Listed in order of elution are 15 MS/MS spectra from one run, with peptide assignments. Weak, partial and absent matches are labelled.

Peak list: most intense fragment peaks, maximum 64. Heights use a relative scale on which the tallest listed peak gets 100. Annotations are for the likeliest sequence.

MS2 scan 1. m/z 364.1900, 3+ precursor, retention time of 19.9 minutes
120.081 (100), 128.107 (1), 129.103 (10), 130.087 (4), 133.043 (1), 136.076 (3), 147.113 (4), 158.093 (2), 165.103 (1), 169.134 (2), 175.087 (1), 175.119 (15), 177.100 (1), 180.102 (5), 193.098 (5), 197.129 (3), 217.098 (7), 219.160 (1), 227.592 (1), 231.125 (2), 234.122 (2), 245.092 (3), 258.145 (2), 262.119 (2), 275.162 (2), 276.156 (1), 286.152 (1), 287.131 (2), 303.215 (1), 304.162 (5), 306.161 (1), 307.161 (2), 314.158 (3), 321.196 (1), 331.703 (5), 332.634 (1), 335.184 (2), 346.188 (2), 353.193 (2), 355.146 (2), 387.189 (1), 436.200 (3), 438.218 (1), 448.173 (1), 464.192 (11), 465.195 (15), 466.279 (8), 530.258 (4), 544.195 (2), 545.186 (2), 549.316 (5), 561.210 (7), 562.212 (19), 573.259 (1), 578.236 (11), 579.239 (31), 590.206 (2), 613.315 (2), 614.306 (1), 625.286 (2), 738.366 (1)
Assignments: 129.103 (y1-H2O), 130.087 (y1-NH3), 136.076 (imm(Y)), 147.113 (y1), 177.100 (b3 2+), 258.145 (y2-H2O), 276.156 (y2), 335.184 (b3-H2O), 353.193 (b3), 438.218 (y6 2+), 466.279 (b4), 625.286 (y4), 738.366 (y5)
First choice: SKHLYE[Carbamidomethyl]EK [outside chance]

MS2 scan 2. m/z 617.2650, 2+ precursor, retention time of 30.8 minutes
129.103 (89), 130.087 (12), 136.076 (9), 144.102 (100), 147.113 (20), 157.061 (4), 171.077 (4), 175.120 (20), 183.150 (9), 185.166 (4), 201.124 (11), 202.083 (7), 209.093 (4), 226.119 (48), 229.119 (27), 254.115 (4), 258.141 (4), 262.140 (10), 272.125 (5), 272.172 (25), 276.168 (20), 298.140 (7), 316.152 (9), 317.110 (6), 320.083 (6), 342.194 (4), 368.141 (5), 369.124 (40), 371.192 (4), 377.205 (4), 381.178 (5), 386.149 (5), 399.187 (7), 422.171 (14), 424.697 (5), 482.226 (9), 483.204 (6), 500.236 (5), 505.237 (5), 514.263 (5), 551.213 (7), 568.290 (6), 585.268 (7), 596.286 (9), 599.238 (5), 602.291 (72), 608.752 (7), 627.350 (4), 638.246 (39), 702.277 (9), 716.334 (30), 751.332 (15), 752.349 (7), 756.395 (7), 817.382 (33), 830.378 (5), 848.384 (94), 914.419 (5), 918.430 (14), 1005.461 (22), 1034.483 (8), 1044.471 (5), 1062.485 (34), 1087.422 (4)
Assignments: 129.103 (y1-H2O), 130.087 (y1-NH3), 147.113 (y1), 262.140 (y2), 368.141 (b3-H2O), 369.124 (b3-NH3), 386.149 (b3), 422.171 (y3), 424.697 (y7 2+), 483.204 (b4), 551.213 (y4), 568.290 (a5), 596.286 (b5), 608.752 (prec-NH3 2+), 638.246 (y5), 702.277 (internal-PISEC[Carbamidomethyl]D), 751.332 (y6), 830.378 (y7-H2O), 848.384 (y7), 1087.422 (b9)
First choice: C[Carbamidomethyl]N[Ammonia-loss]KPISEC[Carbamidomethyl]DK [favoured]

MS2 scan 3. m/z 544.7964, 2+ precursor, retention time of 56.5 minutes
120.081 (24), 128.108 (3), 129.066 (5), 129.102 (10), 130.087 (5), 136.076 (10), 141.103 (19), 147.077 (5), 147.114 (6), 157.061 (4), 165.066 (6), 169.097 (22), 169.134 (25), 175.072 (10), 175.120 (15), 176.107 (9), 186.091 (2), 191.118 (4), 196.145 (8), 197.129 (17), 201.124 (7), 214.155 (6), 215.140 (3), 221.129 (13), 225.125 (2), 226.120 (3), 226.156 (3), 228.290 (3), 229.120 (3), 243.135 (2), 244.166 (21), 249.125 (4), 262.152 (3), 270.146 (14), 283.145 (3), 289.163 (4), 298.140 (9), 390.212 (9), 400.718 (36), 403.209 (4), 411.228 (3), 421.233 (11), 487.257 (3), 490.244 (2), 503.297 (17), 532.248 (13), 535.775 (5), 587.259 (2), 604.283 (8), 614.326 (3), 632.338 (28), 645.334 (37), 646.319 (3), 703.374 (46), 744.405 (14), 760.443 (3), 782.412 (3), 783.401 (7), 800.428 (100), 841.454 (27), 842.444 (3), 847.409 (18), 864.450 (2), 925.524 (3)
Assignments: 141.103 (internal-PA-CO), 147.077 (a2), 157.061 (b2-H2O), 169.097 (internal-PA), 175.072 (b2), 175.120 (y1), 197.129 (internal-LT-H2O), 201.124 (internal-SL), 215.140 (internal-LT), 225.125 (internal-EL-H2O), 243.135 (internal-EL), 270.146 (b3-H2O), 289.163 (y2), 298.140 (internal-PAE), 390.212 (y3), 400.718 (y7 2+), 411.228 (internal-LPAE), 503.297 (y4), 535.775 (prec-NH3 2+), 614.326 (y5-H2O), 632.338 (y5), 703.374 (y6), 782.412 (y7-H2O), 783.401 (y7-NH3), 800.428 (y7)
First choice: SSLPAELTNR picked at isotope +1 [probable]

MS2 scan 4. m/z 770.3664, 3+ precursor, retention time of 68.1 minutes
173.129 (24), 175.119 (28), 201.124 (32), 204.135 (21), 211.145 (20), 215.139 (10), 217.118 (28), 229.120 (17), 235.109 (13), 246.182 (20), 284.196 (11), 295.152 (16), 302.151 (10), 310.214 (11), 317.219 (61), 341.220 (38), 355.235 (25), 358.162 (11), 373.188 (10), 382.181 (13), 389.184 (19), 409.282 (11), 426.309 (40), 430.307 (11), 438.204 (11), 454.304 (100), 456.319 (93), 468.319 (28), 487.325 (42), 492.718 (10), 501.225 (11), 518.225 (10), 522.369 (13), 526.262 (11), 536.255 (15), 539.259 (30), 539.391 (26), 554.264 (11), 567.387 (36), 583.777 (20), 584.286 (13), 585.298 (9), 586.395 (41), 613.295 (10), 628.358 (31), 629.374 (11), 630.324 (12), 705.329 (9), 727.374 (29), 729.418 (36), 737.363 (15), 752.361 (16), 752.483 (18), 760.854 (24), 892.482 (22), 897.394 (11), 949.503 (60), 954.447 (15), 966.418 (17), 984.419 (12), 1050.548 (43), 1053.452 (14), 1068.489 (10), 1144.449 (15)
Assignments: 173.129 (a2), 201.124 (b2), 246.182 (y2), 310.214 (internal-PLV), 456.319 (y4), 492.718 (b9 2+), 539.259 (b5), 729.418 (y7), 737.363 (b7), 892.482 (y8), 897.394 (b8), 949.503 (y9), 966.418 (b9-H2O), 984.419 (b9), 1050.548 (y10), 1144.449 (b10)
First choice: TVNHSPTC[Carbamidomethyl]SC[Carbamidomethyl]LTGYTGDPLVK picked at isotope +2 [secure]

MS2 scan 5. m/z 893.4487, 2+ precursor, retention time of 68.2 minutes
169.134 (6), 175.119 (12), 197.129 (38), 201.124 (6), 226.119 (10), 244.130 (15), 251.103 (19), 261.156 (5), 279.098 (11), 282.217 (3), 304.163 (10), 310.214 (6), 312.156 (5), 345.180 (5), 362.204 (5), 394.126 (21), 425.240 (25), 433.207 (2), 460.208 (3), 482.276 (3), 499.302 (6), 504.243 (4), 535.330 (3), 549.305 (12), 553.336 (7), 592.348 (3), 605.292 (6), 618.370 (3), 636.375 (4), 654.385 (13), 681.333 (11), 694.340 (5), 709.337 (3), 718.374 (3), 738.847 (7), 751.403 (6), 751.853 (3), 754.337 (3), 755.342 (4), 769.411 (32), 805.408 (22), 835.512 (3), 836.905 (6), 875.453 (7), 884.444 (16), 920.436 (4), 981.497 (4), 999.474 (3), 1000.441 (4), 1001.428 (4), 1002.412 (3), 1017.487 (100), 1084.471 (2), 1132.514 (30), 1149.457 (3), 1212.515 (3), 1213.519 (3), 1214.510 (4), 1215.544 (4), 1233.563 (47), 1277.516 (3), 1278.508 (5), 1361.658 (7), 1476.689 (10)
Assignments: 169.134 (a2), 175.119 (y1), 197.129 (b2), 201.124 (internal-SL), 244.130 (internal-DK), 282.217 (a3), 304.163 (y2), 310.214 (b3), 345.180 (internal-DKT), 425.240 (b4), 433.207 (y3), 460.208 (internal-DKTD), 504.243 (y4), 535.330 (b5-H2O), 553.336 (b5), 605.292 (y5), 636.375 (b6-H2O), 654.385 (b6), 681.333 (y12 2+), 718.374 (y6), 738.847 (y13 2+), 751.403 (b7-H2O), 769.411 (b7), 805.408 (y7), 884.444 (prec-H2O 2+), 920.436 (y8), 981.497 (b9), 999.474 (y9-H2O), 1017.487 (y9), 1132.514 (y10), 1215.544 (y11-H2O), 1233.563 (y11), 1361.658 (y12), 1476.689 (y13)
First choice: [Delta:H(2)C(2)]-LGIDKTDPDSLTAEER [favoured]

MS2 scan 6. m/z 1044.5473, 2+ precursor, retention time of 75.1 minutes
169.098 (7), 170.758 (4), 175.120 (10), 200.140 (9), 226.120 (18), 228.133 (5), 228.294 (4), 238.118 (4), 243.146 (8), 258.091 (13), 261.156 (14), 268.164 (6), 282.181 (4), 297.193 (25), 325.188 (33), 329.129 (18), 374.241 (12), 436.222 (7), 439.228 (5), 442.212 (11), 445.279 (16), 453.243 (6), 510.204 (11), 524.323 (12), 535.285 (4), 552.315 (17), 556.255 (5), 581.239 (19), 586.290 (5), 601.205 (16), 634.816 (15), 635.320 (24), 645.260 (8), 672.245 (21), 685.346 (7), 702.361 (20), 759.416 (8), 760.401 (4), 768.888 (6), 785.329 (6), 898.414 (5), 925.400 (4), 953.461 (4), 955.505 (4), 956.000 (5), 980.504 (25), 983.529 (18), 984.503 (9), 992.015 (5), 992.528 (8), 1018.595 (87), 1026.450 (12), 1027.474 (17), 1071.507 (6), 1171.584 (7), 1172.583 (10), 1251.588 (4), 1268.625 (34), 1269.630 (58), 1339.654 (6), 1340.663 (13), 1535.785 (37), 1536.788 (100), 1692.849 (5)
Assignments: 175.120 (y1), 200.140 (a2), 226.120 (internal-PAG), 228.133 (b2), 268.164 (internal-PVA), 282.181 (internal-LPA), 297.193 (a3), 325.188 (b3), 436.222 (b5-NH3), 453.243 (b5), 524.323 (a6), 535.285 (b6-NH3), 552.315 (b6), 586.290 (y11 2+), 634.816 (y12 2+), 635.320 (y12 2+ iso1), 1171.584 (y11), 1172.583 (y11 iso1), 1251.588 (y12-NH3), 1268.625 (y12), 1269.630 (y12 iso1), 1339.654 (y13), 1340.663 (y13 iso1), 1535.785 (y15), 1536.788 (y15 iso1)
First choice: NLPAGVPVAPPPAQTNTETGR picked at isotope +1 [favoured]

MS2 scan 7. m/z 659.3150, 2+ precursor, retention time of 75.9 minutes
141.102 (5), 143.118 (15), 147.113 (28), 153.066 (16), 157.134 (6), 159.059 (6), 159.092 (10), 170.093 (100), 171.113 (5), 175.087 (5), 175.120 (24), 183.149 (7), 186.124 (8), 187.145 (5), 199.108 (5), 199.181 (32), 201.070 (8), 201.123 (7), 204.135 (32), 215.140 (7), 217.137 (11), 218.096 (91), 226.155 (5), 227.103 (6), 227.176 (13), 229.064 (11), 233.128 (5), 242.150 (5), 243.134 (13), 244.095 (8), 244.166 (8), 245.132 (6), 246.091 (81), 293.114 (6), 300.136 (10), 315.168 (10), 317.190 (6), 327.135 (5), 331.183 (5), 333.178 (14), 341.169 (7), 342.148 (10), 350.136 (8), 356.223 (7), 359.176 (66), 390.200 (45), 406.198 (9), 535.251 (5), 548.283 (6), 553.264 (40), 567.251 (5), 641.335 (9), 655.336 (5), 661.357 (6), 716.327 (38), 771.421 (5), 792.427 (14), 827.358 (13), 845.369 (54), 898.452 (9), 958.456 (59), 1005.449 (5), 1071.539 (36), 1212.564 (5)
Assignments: 147.113 (y1), 186.124 (y2-H2O), 199.181 (internal-LI-CO), 204.135 (y2), 215.140 (internal-IE-CO), 217.137 (internal-ML-CO), 218.096 (a2), 227.176 (internal-LI), 229.064 (b2-NH3), 243.134 (internal-IE), 244.095 (internal-GEG), 245.132 (internal-ML), 246.091 (b2), 293.114 (internal-EY), 315.168 (y3-H2O), 327.135 (internal-YY), 331.183 (a3), 333.178 (y3), 341.169 (b3-H2O), 342.148 (b3-NH3), 350.136 (internal-YGE), 359.176 (b3), 390.200 (y4), 406.198 (internal-IEY), 535.251 (y5-H2O), 553.264 (y5), 716.327 (y6), 827.358 (y7-H2O), 845.369 (y7), 958.456 (y8), 1071.539 (y9)
First choice: NMLIEYYGEGK picked at isotope +1 [secure]

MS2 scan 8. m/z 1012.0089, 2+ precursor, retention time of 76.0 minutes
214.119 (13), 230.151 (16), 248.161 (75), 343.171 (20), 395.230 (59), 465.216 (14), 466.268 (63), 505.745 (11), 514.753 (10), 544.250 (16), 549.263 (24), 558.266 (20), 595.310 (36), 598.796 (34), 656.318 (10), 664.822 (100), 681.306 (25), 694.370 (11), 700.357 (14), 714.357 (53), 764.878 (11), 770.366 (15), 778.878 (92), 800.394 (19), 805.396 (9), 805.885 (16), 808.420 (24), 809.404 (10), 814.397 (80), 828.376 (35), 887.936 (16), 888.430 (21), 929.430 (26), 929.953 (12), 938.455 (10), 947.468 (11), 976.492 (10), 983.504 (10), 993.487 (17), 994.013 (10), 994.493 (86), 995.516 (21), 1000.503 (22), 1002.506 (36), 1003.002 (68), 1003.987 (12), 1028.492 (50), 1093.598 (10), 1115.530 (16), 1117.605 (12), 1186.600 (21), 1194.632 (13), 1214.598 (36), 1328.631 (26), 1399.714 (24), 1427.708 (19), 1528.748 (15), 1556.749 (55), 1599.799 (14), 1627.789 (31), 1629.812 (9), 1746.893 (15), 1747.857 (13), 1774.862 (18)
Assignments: 214.119 (internal-VN), 230.151 (y2-H2O), 248.161 (y2), 343.171 (b3), 395.230 (y3), 466.268 (y4), 505.745 (b9-H2O 2+), 514.753 (b9 2+), 544.250 (b5), 549.263 (b10-H2O 2+), 558.266 (b10 2+), 595.310 (y5), 598.796 (b11-H2O 2+), 664.822 (b12 2+), 681.306 (b6), 714.357 (b13 2+), 770.366 (b14-NH3 2+), 778.878 (b14 2+), 805.396 (b15-H2O 2+), 805.885 (b15-NH3 2+), 808.420 (y7), 814.397 (b15 2+), 828.376 (b7), 887.936 (b16 2+), 929.430 (b8), 938.455 (b17 2+), 1000.503 (a9), 1002.506 (prec-H2O 2+), 1003.002 (prec-NH3 2+), 1028.492 (b9), 1093.598 (y10), 1115.530 (b10), 1186.600 (a11), 1194.632 (y11), 1214.598 (b11), 1328.631 (b12), 1399.714 (a13), 1427.708 (b13), 1528.748 (a14), 1556.749 (b14), 1599.799 (a15), 1627.789 (b15), 1774.862 (b16)
First choice: ARDSNHFTVSVNVEAFTK picked at isotope +1 [secure]

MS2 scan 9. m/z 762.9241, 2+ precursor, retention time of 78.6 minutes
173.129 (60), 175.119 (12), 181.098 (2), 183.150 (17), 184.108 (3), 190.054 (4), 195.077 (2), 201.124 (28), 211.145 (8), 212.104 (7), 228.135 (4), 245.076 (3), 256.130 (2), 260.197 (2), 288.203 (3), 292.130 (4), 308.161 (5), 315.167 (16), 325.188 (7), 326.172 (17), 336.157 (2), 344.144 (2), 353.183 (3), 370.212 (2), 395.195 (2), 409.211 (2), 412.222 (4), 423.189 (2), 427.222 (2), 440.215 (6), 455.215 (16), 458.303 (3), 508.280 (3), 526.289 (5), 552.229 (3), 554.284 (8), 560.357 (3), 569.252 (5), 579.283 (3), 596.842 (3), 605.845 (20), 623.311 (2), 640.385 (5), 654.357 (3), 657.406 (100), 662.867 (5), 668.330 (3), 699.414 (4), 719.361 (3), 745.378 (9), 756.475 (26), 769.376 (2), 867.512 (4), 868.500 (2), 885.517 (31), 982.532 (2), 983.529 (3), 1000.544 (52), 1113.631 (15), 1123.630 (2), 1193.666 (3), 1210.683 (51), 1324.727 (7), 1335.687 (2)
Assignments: 173.129 (a2), 175.119 (y1), 183.150 (internal-PL-CO), 184.108 (internal-NP-CO), 201.124 (b2), 211.145 (internal-PL), 212.104 (internal-NP), 228.135 (internal-IN), 245.076 (internal-DE), 288.203 (y2), 315.167 (b3), 325.188 (internal-INP), 326.172 (internal-PLD), 344.144 (internal-DEV), 370.212 (internal-PSK[Carbamidomethyl]), 395.195 (b4-NH3), 412.222 (b4), 440.215 (internal-NPLD), 455.215 (internal-PLDE), 508.280 (b5-NH3), 554.284 (internal-PLDEV), 560.357 (y4), 596.842 (y10-H2O 2+), 605.845 (y10 2+), 623.311 (b6-NH3), 640.385 (y5-NH3), 654.357 (y11-NH3 2+), 657.406 (y5), 662.867 (y11 2+), 756.475 (y6), 769.376 (b7), 867.512 (y7-H2O), 885.517 (y7), 982.532 (y8-H2O), 1000.544 (y8), 1113.631 (y9), 1193.666 (y10-NH3), 1210.683 (y10), 1324.727 (y11)
First choice: SINPLDEVPSK[Carbamidomethyl]LR [favoured]

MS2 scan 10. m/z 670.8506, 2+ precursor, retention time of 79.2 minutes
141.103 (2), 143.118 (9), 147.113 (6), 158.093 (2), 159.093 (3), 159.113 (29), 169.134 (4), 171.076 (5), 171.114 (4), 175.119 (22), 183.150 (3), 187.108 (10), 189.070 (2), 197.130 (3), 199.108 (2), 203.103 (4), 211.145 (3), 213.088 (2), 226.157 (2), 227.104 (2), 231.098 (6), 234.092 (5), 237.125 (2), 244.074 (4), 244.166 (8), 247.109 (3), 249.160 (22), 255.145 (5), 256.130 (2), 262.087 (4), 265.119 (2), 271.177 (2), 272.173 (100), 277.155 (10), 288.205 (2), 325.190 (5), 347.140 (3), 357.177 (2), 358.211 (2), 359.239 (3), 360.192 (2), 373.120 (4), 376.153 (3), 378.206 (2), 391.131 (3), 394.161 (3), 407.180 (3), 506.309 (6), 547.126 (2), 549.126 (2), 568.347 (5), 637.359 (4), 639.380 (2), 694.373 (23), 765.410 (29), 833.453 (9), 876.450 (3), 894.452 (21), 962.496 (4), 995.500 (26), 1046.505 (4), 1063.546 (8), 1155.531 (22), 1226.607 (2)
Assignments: 158.093 (y1-NH3), 175.119 (y1), 249.160 (a2), 255.145 (y2-NH3), 272.173 (y2), 277.155 (b2), 360.192 (b3-H2O), 376.153 (internal-YTE-H2O), 378.206 (b3), 394.161 (internal-YTE), 833.453 (y7), 962.496 (y8), 1063.546 (y9), 1226.607 (y10)
First choice: IYTEYGIIDPR picked at isotope +1 [secure]

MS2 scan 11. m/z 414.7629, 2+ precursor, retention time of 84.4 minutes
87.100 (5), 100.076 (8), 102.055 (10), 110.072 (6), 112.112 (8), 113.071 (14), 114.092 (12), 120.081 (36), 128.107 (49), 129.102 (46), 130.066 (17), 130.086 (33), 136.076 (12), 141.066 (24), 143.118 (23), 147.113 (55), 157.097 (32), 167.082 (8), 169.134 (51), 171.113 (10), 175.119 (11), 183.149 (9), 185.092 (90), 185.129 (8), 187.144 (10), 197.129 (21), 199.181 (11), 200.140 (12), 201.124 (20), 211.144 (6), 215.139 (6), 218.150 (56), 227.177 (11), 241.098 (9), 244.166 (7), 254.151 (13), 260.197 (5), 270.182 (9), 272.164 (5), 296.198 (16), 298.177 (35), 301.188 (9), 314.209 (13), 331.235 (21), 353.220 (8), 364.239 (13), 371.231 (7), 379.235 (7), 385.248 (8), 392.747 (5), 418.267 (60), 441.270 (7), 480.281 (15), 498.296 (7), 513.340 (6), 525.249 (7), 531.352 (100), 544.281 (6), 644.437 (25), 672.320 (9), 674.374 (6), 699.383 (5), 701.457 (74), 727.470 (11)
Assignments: 100.076 (a1), 129.102 (y1-H2O), 130.086 (y1-NH3), 143.118 (internal-GL-CO), 147.113 (y1), 157.097 (a2), 167.082 (b2-H2O), 171.113 (internal-GL), 185.092 (b2), 185.129 (internal-LA), 199.181 (internal-LL-CO), 200.140 (y2-H2O), 201.124 (y2-NH3), 218.150 (y2), 227.177 (internal-LL), 270.182 (a3), 298.177 (b3), 314.209 (y3-NH3), 331.235 (y3), 371.231 (internal-GLLS), 385.248 (internal-LSLA), 418.267 (y4), 480.281 (b5-H2O), 498.296 (b5), 513.340 (y5-H2O), 531.352 (y5), 644.437 (y6), 701.457 (y7)
First choice: [Delta:H(2)C(2)]-TGLLSLAK [probable]

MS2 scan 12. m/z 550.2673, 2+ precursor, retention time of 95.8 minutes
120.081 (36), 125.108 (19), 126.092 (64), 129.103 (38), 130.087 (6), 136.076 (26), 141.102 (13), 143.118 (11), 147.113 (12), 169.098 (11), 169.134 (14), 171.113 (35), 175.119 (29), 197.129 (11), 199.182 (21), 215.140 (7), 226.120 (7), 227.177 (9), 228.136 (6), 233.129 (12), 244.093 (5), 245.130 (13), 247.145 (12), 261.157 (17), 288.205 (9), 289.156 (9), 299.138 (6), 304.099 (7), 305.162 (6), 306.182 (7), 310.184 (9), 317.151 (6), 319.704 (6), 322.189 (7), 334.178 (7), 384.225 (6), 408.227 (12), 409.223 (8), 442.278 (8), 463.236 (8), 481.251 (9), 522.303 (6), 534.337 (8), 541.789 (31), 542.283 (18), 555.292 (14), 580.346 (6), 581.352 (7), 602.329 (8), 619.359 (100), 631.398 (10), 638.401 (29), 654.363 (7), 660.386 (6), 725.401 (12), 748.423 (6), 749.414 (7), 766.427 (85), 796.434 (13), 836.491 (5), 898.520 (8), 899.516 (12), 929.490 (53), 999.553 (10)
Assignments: 120.081 (imm(F)), 129.103 (y1-H2O), 130.087 (y1-NH3), 147.113 (y1), 261.157 (y2), 304.099 (b3), 408.227 (y3), 555.292 (y4), 654.363 (y5), 725.401 (y6), 796.434 (y7)
First choice: N[Deamidated]GMAAVFFNK [probable]

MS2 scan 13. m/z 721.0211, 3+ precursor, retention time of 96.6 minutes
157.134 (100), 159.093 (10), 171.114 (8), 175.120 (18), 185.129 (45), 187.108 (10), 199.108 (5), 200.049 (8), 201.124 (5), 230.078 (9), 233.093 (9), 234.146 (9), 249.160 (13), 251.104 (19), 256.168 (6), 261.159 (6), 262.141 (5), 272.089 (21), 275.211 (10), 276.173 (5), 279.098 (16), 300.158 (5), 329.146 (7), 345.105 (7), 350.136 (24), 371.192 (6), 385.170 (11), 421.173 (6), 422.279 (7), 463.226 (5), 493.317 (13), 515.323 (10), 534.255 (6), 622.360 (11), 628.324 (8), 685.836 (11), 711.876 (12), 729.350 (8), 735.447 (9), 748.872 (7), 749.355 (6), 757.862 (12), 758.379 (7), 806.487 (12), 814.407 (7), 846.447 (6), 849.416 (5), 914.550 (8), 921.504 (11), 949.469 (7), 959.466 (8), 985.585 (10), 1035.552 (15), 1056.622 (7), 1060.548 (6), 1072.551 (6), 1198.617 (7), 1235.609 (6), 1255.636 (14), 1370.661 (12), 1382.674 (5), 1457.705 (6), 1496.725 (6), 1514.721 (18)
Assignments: 157.134 (a2), 171.114 (internal-LG), 185.129 (b2), 230.078 (internal-ND), 251.104 (internal-DY-CO), 256.168 (b3), 275.211 (y2), 276.173 (internal-FK), 279.098 (internal-DY), 300.158 (internal-IAD), 350.136 (internal-ADY), 371.192 (b4), 422.279 (y3), 493.317 (y4), 534.255 (b5), 622.360 (y5), 628.324 (y11 2+), 685.836 (y12 2+), 729.350 (y13 2+), 735.447 (y6), 749.355 (y14-NH3 2+), 757.862 (y14 2+), 806.487 (y7), 814.407 (y15 2+), 921.504 (y8), 1035.552 (y9), 1198.617 (y10), 1255.636 (y11), 1370.661 (y12), 1457.705 (y13), 1496.725 (y14-H2O), 1514.721 (y14)
First choice: AIADYLGSN[Deamidated]GYNDALEAFKK [secure]

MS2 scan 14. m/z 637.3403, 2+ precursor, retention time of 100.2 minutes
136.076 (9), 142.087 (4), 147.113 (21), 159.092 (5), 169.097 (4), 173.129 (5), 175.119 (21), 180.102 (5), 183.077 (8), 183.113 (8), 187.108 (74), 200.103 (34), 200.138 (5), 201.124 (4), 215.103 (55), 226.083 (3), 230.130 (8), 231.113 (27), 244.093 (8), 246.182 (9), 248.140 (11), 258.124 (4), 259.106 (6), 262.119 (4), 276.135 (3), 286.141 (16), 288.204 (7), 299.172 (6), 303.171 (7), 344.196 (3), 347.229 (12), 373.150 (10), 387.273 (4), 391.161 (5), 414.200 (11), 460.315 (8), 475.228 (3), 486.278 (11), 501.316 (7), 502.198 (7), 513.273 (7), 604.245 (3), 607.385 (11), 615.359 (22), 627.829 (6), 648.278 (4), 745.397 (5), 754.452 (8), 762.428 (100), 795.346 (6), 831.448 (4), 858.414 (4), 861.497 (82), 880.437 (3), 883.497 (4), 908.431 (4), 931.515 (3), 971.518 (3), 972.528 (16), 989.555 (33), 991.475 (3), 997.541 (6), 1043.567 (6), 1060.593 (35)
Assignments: 147.113 (y1), 246.182 (y2), 248.140 (a2), 258.124 (b2-H2O), 259.106 (b2-NH3), 276.135 (b2), 347.229 (y3), 373.150 (b3-NH3), 460.315 (y4), 502.198 (b4-NH3), 607.385 (y5), 627.829 (prec-H2O 2+), 648.278 (b5-H2O), 754.452 (y6), 795.346 (b6-H2O), 883.497 (y7), 908.431 (b7-H2O), 997.541 (y8)
First choice: QFNEFFLTVK picked at isotope +1 [secure]

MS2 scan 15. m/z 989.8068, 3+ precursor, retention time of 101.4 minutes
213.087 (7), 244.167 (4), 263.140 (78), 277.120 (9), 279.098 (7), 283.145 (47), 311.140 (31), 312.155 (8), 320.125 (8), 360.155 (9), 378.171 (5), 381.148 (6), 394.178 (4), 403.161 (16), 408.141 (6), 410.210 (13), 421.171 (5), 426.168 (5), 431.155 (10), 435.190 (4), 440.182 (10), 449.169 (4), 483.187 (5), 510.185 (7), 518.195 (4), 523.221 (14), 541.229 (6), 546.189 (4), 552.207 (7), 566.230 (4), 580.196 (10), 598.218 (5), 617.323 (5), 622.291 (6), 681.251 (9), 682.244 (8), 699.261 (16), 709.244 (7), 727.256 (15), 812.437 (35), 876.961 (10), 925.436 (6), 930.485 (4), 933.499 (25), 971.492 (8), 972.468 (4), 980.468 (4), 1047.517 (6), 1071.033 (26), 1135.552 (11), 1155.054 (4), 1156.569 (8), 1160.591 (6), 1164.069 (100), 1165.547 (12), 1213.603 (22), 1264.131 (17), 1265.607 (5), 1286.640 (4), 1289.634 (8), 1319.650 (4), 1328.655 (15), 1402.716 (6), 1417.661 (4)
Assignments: 277.120 (internal-FE), 283.145 (a2), 311.140 (b2), 360.155 (internal-FET-H2O), 378.171 (internal-FET), 440.182 (b3), 518.195 (internal-EC[Carbamidomethyl]DI), 523.221 (b4-H2O), 541.229 (b4), 617.323 (y5), 622.291 (b5-H2O), 812.437 (y14 2+), 876.961 (y15 2+), 930.485 (y8), 933.499 (y16 2+), 1071.033 (y18 2+), 1135.552 (y19 2+), 1155.054 (y20-H2O 2+), 1156.569 (y10), 1164.069 (y20 2+), 1213.603 (y21 2+), 1264.131 (y22 2+), 1319.650 (y23-H2O 2+), 1328.655 (y23 2+)
First choice: YFETVGEC[Carbamidomethyl]DIEPTLRPEALEQGWAR picked at isotope +1 [secure]

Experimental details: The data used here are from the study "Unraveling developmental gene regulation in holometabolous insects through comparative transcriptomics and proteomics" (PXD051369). Source organism: Bombyx mori. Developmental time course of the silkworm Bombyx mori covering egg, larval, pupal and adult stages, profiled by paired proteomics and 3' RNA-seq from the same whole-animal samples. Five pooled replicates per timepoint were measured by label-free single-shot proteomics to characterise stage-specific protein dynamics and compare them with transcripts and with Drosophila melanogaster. enzyme=trypsin. Precursors were fragmented using HCD; instrument: Orbitrap Exploris 480.